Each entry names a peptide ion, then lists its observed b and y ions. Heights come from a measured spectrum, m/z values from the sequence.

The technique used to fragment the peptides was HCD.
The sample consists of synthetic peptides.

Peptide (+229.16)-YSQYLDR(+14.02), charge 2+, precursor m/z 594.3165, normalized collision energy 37
189.13 100 y1
304.16 3 y2
393.23 16 b1
417.25 3 y3
480.27 9 b2
608.32 30 b3
708.37 3 y5
771.39 22 b4
795.40 14 y6
884.47 7 b5
999.50 26 b6

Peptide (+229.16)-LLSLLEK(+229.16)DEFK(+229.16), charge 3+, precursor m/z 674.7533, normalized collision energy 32
343.25 46 b1
376.28 17 y1
456.34 25 b2
523.34 27 y2
543.37 16 b3
562.84 62 y5++
627.36 26 y6++
628.42 27 b7++
652.39 55 y3
656.45 17 b4
683.90 26 y7++
685.94 100 b8++
740.44 24 y8++
750.46 39 b9++
767.41 18 y4
769.54 14 b5
783.96 58 y9++
823.99 16 b10++
840.50 94 y10++
898.58 24 b6
1124.67 4 y5

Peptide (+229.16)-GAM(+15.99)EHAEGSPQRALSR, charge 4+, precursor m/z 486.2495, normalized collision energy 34
175.12 6 y1
358.23 6 b2
386.19 32 b5++
414.25 3 y7++
421.71 10 b6++
436.90 32 y12+++
446.27 6 y4
505.26 6 b3
550.79 61 y10++
558.25 6 b9++
586.31 100 y11++
589.96 3 b15+++
634.31 10 b4
654.84 6 y12++

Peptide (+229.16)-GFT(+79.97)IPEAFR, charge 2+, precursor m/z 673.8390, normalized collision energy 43
175.12 100 y1
287.19 49 b1
310.16 2 y5++
322.19 13 y2
393.22 64 y3
434.26 32 b2
522.27 4 y4
619.32 54 y5
732.40 21 y6
825.41 5 b5

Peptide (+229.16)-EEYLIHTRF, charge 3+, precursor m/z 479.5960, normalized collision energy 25
280.65 54 y4++
322.19 2 y2
337.19 23 y5++
359.21 3 b1
393.73 5 y6++
423.24 35 y3
475.27 8 y7++
488.26 28 b2
507.78 11 b6++
539.79 2 y8++
560.29 100 y4
651.32 68 b3
673.38 38 y5
764.40 93 b4
786.46 4 y6
877.49 36 b5

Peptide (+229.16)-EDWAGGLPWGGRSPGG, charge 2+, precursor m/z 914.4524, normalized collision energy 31
230.11 18 y3
317.15 8 y4
359.21 23 b1
473.25 6 y5
474.24 100 b2
530.27 5 y6
587.29 12 y7
660.32 18 b3
731.36 21 b4
756.38 38 b12++
773.37 4 y8
788.38 8 b5
799.90 24 b13++
845.40 26 b6
870.42 54 y9
876.94 5 b15++
958.48 52 b7
983.51 4 y10
1040.53 6 y11
1055.54 2 b8
1097.55 18 y12
1168.59 14 y13
1241.62 5 b9
1298.64 2 b10
1354.67 34 y14
1355.66 19 b11
1469.69 9 y15

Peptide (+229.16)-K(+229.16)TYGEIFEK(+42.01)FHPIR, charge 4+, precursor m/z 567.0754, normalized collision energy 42
175.12 27 y1
193.13 2 y3++
261.66 7 y4++
288.20 4 y2
294.22 2 b1++
344.74 4 b2++
385.26 78 y3
420.25 2 y6++
426.27 5 b3++
454.78 12 b4++
519.31 100 b5++
522.31 27 y4
575.85 41 b6++
587.43 3 b1
649.38 22 b7++
669.38 19 y5
688.48 1 b2
713.90 24 b8++
798.96 4 b9++
839.49 8 y6
908.56 1 b4
968.53 7 y7
1037.60 8 b5
1115.60 4 y8
1150.69 3 b6
1297.76 1 b7
1426.80 2 b8

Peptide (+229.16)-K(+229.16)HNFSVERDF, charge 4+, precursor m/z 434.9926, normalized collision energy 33
166.09 2 y1
242.17 10 b2+++
280.18 44 b3+++
281.11 2 y2
294.22 14 b1++
329.20 8 b4+++
358.21 8 b5+++
362.75 100 b2++
419.77 96 b3++
437.21 10 y3
493.30 10 b4++
536.82 11 b5++
566.26 33 y4
587.43 3 b1
665.33 28 y5
752.36 36 y6
899.43 3 y7

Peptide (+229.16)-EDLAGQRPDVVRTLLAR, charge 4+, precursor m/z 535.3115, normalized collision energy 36
175.12 38 y1
246.16 6 y2
359.24 13 y3
365.24 6 y6++
380.57 5 y10+++
414.77 3 y7++
432.60 1 y11+++
464.31 93 y8++
472.32 10 y4
474.24 60 b2
494.30 4 y13+++
500.27 13 b7++
517.97 2 y14+++
521.82 8 y9++
522.62 16 b12+++
555.67 59 y15+++
570.35 55 y10++
573.37 24 y5
587.32 34 b3
594.01 19 y16+++
606.31 100 b9++
631.70 18 b15+++
655.38 23 b16+++
655.85 19 b10++
658.36 19 b4
705.38 10 b11++
715.38 10 b5
783.43 3 b12++
843.44 4 b6

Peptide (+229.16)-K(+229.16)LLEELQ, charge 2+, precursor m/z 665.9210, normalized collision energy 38
147.08 32 y1
260.16 11 y2
471.82 50 b4++
536.34 100 b5++
587.43 7 b1
592.89 21 b6++
700.51 4 b2
813.60 3 b3
942.64 5 b4
1071.68 8 b5
1184.77 2 b6

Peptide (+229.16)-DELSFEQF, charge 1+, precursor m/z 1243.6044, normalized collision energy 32
294.14 3 y2
345.20 33 b1
474.24 76 b2
587.32 67 b3
674.36 93 b4
821.42 49 b5
950.47 100 b6
1078.53 52 b7

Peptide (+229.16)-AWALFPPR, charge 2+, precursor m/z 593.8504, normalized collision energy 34
175.12 36 y1
272.17 9 y2
301.21 76 b1
369.22 55 y3
487.29 28 b2
516.29 20 y4
558.32 49 b3
629.38 22 y5
671.41 100 b4
700.41 28 y6
818.48 98 b5
886.49 40 y7
915.53 3 b6

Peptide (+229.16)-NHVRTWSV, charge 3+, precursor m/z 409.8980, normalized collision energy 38
118.09 60 y1
205.12 25 y2
241.14 26 b2++
290.67 7 b3++
344.21 84 b1
368.72 72 b4++
419.25 37 b5++
481.27 100 b2
512.29 25 b6++
555.80 8 b7++
580.34 23 b3
648.35 22 y5
747.41 10 y6